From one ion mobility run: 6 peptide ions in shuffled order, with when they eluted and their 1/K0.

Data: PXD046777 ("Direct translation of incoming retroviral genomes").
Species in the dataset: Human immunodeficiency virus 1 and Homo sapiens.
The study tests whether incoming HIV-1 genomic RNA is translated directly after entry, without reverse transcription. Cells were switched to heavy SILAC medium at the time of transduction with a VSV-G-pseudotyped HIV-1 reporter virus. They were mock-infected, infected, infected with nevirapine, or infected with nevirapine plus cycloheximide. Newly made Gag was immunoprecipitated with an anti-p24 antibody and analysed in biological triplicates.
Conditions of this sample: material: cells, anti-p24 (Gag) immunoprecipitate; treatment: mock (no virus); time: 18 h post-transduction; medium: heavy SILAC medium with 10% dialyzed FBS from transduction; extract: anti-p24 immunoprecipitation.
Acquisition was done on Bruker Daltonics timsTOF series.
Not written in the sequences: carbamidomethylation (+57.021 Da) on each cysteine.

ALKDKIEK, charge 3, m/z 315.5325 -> 1/K0 0.689, RT 4.2 min
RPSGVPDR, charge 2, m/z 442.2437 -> 1/K0 0.782, RT 4.0 min
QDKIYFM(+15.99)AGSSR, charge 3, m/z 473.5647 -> 1/K0 0.820, RT 9.9 min
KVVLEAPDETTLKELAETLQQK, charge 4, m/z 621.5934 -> 1/K0 0.883, RT 32.0 min
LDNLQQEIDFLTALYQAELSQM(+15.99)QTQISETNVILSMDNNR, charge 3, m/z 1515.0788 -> 1/K0 1.260, RT 41.9 min
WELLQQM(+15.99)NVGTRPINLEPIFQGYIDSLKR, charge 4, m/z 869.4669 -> 1/K0 1.092, RT 37.8 min